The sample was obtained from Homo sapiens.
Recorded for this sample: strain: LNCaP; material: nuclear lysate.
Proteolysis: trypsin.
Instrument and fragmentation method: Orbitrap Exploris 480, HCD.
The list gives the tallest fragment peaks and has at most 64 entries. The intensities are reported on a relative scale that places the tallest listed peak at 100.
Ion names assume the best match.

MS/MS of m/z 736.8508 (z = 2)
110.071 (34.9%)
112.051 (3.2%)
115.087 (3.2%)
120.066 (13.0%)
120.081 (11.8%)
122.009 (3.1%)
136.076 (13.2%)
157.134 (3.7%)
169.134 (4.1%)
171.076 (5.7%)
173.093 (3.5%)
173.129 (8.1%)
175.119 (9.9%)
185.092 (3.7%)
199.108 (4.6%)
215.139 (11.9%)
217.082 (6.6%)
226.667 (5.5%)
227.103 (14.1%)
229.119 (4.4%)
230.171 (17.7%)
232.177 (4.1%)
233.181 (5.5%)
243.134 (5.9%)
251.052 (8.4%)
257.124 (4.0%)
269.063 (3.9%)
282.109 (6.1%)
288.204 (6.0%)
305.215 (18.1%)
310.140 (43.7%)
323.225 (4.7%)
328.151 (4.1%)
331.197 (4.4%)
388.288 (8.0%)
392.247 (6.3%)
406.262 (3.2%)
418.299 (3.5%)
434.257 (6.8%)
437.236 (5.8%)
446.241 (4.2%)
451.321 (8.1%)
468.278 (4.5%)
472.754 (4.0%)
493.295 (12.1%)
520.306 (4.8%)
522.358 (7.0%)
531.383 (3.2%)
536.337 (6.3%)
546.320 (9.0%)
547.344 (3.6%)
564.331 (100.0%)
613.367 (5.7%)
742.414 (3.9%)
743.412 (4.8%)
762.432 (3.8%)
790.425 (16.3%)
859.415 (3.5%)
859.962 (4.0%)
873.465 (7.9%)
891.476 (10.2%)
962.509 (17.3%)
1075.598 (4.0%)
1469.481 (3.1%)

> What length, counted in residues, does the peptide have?
11 amino acid residues.

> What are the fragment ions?
* 120.07 = y1
* 251.05 = y2-H2O
* 269.06 = y2
* 305.22 = cleaved tag
* 310.14 = internal PET-H2O
* 328.15 = internal PET
* 392.25 = b1
* 493.30 = b2
* 536.34 = a3
* 546.32 = b3-H2O
* 564.33 = b3
* 762.43 = a5
* 790.43 = b5
* 873.47 = b6-H2O
* 891.48 = b6
* 962.51 = b7
* 1075.60 = b8

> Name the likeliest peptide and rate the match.
[TMTpro]-STAPETAIEC[Methylthio]T
Reliability: strong

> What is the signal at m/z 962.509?
It is b7 at m/z 962.509: the first 7 residues (STAPETA), charge 1+.

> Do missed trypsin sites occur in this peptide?
None present.